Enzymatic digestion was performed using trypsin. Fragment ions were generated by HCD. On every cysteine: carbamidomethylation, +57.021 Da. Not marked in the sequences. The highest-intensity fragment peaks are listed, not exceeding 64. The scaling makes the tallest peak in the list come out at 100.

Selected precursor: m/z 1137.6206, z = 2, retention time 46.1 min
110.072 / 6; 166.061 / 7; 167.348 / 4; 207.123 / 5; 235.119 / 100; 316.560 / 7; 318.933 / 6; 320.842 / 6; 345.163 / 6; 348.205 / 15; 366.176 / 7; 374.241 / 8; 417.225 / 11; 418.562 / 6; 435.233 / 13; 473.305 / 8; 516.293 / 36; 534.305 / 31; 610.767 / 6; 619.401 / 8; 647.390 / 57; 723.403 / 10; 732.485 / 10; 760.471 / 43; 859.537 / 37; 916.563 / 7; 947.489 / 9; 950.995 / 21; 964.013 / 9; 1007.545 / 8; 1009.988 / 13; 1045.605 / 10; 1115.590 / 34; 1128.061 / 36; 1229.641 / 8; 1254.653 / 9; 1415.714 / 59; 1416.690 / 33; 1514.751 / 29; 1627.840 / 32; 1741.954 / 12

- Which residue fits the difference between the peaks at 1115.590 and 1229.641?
  A difference of 114.051 is observed; it matches asparagine (N), residue mass 114.043.

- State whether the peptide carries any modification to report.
  No, none to report.

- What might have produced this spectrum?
  PHLSVILVGENPASHSYVLNK
How sure: 99%

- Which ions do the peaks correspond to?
  110.07  H immonium
207.12  a2
235.12  b2
348.21  b3
374.24  y3
417.23  b4-H2O
435.23  b4
473.31  y4
516.29  b5-H2O
534.31  b5
647.39  b6
723.40  y6
760.47  b7
859.54  b8
916.56  b9
947.49  y8
951.00  b18++
964.01  y18++
1007.55  b19++
1045.61  b10
1115.59  y10
1229.64  y11
1415.71  y13
1514.75  y14
1627.84  y15

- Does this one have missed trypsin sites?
  The peptide contains none.

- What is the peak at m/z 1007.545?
  m/z 1007.545 is assigned as b19++, that is, the first 19 residues (PHLSVILVGENPASHSYVL), charge 2+.

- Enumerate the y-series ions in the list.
  y3, y4, y6, y8, y10, y11, y13, y14, y15 and y18.